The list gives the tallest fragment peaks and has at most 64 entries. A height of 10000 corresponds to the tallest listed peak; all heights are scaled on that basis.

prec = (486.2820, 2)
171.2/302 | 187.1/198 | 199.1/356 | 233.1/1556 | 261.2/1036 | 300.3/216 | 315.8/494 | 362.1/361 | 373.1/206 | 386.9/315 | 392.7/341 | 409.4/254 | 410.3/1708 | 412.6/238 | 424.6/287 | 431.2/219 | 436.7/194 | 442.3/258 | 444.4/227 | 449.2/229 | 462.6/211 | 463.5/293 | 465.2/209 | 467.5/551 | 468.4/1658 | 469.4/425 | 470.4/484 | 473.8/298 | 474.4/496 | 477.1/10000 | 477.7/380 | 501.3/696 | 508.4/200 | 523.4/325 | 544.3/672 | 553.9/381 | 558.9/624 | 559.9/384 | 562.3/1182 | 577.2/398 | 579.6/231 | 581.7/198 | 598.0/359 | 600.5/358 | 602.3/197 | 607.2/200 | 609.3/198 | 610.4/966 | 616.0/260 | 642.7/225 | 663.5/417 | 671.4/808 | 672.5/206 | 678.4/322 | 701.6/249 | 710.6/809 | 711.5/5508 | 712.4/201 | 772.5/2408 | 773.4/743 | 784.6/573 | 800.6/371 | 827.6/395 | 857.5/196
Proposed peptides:
  FITSLPQR[Label:13C(6)15N(4)] (0.99)
Precursor error: +2.0 ppm | Matched intensity: 53% | Bond coverage: 4 of 7
Peaks accounted for: 233.1 a2; 261.2 b2; 362.1 b3; 410.3 y3; 431.2 b4-H2O; 449.2 b4; 477.1 parent-H2O²⁺; 523.4 y4; 544.3 b5-H2O; 562.3 b5; 610.4 y5; 711.5 y6; 712.4 y6 isotope

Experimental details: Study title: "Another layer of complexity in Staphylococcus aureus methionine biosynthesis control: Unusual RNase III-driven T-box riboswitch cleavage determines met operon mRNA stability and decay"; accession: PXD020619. Biological source: Staphylococcus aureus subsp. aureus str. Newman. Protease: trypsin. MS/MS fragmentation: CID. Fragment m/z values are accurate only to about 0.5.